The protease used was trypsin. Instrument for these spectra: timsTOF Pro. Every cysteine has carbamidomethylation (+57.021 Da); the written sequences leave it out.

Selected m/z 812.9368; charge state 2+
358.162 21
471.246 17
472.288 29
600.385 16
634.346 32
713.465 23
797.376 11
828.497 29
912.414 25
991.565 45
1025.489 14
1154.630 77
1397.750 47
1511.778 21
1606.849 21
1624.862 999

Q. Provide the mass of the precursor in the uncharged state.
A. By the relation M = (m/z − 1.00728) × 2, M is 1623.859 Da.

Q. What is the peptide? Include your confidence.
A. LDQ[+0.9840]IYYDLKPTVR, probability 0.95

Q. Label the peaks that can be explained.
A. 472.29 y4, 600.39 y5, 713.47 y6, 828.50 y7, 991.57 y8, 1154.63 y9, 1511.78 y12, 358.16 b3, 471.25 b4, 797.38 b6, 912.41 b7, 1025.49 b8, 1624.86 prec